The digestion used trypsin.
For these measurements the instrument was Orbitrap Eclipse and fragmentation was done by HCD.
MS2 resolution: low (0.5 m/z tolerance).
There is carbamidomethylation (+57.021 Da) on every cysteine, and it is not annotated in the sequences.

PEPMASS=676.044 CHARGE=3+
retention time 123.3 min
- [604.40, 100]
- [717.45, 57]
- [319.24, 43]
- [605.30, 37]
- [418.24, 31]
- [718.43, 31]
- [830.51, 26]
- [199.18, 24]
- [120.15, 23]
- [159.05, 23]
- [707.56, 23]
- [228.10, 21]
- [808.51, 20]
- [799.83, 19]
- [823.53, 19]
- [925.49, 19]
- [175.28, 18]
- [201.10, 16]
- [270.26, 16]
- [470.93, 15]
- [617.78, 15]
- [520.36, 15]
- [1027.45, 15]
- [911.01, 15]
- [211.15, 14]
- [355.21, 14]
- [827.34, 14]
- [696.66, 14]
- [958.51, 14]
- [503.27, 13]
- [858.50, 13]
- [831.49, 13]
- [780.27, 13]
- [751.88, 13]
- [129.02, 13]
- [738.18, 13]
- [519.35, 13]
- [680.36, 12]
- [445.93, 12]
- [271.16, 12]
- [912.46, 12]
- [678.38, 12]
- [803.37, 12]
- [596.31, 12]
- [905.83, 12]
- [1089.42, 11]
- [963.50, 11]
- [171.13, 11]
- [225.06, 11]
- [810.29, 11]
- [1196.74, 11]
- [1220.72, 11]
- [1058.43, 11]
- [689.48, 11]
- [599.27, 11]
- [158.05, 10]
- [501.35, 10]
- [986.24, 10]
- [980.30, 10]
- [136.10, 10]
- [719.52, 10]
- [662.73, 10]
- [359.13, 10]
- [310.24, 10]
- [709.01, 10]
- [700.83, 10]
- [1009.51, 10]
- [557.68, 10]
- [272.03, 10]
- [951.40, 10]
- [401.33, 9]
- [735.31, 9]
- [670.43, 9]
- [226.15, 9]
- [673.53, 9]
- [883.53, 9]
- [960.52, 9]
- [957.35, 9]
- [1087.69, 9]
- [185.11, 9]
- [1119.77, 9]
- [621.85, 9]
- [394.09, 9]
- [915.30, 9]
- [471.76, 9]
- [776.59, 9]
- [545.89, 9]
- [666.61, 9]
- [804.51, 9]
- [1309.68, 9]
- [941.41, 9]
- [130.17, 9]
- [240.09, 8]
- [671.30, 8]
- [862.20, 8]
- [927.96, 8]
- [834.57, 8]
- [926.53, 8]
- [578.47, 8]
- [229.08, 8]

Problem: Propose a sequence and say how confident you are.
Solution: GLVQPLVTMEQLLWVSGR (confidence 99%)

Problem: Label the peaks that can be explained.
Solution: y5 604.40, y6 717.45, y3 319.24, y5 isotope 605.30, y4 418.24, y6 isotope 718.43, y7 830.51, immonium W 159.05, b7 707.56, b8 808.51, y1 175.28, b3 270.26, y8 958.51, y7 isotope 831.49, b2 171.13, b11 1196.74, b7-H2O 689.48, p-H2O+++ 670.43, y9 1087.69

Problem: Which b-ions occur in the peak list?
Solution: b2, b3, b7, b8 and b11.

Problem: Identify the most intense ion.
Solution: The ion y5 gives the peak at m/z 604.40; it corresponds to the last 5 residues (WVSGR), charge 1+.